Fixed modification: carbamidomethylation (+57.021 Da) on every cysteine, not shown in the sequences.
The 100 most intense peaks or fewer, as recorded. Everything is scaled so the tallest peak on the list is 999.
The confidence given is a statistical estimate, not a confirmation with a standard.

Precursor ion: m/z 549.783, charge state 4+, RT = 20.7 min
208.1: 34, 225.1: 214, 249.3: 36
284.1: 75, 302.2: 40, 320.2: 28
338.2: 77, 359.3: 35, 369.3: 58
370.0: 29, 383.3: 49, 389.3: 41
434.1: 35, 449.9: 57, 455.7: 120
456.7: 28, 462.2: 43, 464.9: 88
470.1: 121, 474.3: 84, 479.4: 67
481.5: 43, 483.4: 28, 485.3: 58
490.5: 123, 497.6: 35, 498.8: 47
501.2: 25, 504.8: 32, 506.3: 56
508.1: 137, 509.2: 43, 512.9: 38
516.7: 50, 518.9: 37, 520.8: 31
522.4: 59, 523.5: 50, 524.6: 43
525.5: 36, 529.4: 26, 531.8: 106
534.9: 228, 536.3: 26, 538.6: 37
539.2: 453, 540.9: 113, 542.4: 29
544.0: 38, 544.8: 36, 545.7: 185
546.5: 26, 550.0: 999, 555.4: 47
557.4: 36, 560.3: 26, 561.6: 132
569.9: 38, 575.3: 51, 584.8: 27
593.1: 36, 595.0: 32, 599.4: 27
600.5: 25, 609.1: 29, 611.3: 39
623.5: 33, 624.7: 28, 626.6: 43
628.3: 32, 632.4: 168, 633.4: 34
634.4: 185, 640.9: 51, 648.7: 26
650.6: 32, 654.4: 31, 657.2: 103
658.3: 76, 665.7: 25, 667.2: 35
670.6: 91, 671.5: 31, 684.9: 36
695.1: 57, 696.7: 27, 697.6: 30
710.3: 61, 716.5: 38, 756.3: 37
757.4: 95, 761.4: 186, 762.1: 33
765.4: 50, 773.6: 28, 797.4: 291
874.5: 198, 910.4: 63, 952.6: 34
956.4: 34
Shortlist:
- GSDLRVHFK(carb)NTHEAAMALR [very likely]
Modified residues: carbamylation on K9; Calculated monoisotopic mass: 2195.1018 Da; Intensity explained: 17%; Protein: Large ribosomal subunit protein uL22 (rpl-17, Q9BL19); Species: Caenorhabditis elegans; Neutral mass: 2195.103 Da; Order taken from the database: G1-R5, F8-K9, A17-R19
Ion assignments: 359.3 [y3], 383.3 [b7^2], 449.9 [y8^2], 490.5 [y4], 529.4 [b5], 542.4 [b9^2], 545.7 [parent-H2O^4], 557.4 [y10^2], 561.6 [y5], 599.4 [b10^2], 611.3 [b6-NH3], 628.3 [b6], 632.4 [y6], 633.4 [y6 iso1], 716.5 [y12^2], 761.4 [y7], 765.4 [b7]

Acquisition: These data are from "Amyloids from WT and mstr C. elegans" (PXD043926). Sample: Caenorhabditis elegans. Conditions of this sample: strain: N2; genotype: wild type; material: whole worms; time: young adult; extract: amyloid enrichment (water-recovered, NaCl-precipitated insoluble fraction). Proteolysis: trypsin. Data were collected with HCD fragmentation on Orbitrap Fusion Lumos. The fragment scans are low resolution (about ±0.5 m/z).